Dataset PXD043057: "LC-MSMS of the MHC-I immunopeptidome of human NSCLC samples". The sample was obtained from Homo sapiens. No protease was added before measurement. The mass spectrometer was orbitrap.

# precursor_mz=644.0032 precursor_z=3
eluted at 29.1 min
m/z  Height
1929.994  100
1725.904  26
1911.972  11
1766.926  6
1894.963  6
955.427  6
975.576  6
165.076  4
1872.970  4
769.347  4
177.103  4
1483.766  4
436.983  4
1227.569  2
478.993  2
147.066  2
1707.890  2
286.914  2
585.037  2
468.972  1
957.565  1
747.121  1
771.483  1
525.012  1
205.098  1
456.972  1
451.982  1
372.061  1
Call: GFGGKKKGSKWNTRESY
Certainty: highly likely, 90%
Mods: none
Molecular formula: C86H132N26O25
Theoretical neutral mass: 1928.9857 Da
Share of listed intensity explained: 77%
Bond coverage: 6 of 16
Protein: Probable rRNA-processing protein EBP2 (EBNA1BP2, Q99848)
Position in protein: 249-265
Precursor neutral mass: 1928.988 Da
Order taken from the database: G3-K5, G8-K10, N12-Y17
Peak annotations: {"precursor": 1929.994, "y15": 1725.904, "y7": 955.427, "b10": 975.576, "y16": 1872.970, "y6": 769.347, "a2": 177.103, "y12": 1483.766, "y10": 1227.569, "y15-H2O": 1707.890, "b10-H2O": 957.565, "b2": 205.098}